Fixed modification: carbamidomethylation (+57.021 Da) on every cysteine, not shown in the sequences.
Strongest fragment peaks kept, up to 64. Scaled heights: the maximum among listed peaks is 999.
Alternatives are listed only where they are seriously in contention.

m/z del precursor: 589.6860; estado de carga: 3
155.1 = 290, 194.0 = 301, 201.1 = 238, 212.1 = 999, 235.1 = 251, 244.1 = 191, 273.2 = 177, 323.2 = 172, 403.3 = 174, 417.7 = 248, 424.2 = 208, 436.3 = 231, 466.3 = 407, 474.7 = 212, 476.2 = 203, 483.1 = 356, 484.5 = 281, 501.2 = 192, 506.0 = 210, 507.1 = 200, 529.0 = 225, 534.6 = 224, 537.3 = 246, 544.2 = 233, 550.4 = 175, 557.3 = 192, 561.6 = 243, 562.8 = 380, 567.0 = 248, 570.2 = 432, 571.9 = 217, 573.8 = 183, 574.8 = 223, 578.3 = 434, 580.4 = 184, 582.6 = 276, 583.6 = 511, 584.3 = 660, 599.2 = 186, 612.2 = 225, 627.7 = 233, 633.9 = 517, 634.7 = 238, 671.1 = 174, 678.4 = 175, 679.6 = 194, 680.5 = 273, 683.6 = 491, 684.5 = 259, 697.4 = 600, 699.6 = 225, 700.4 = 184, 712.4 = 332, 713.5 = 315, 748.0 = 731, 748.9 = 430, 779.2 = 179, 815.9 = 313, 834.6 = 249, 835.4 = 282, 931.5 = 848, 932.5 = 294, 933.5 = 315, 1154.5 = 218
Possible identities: {"K(+8)K(+8)EVAGAK(+8)PHITAAEGK(+8)": "confident, 99%"}
Modified residues: a heavy SILAC label on K1, a heavy SILAC label on K2, a heavy SILAC label on K8 and a heavy SILAC label on K17
Elemental formula: C52[13C]24H131N15[15N]8O23
Theoretical neutral mass: 1766.0356 Da
Precursor error: +0.3 ppm
Explained intensity: 47%
Bond coverage: 14 of 16
Protein's organism: Homo sapiens
Neutral mass: 1766.036 Da
Ion assignments: 212.1 y2; 931.5 y9; 748.0 y15²⁺; 584.3 y6; 697.4 y7; 633.9 y13²⁺; 683.6 y14²⁺; 570.2 y11²⁺; 466.3 y9²⁺; 483.1 y5; 933.5 b9; 815.9 y16²⁺; 194.0 y2-H2O; 932.5 y9 M+1; 155.1 y1; 834.6 y8; 417.7 y8²⁺; 534.6 y10²⁺; 501.2 b4; 273.2 b2; 678.4 b13²⁺; 323.2 y3-H2O

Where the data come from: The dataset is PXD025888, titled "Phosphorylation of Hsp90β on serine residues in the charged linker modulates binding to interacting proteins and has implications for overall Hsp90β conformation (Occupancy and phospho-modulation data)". The sample comes from Homo sapiens. The data come from Orbitrap Fusion. The fragment scans are low resolution (about ±0.5 m/z).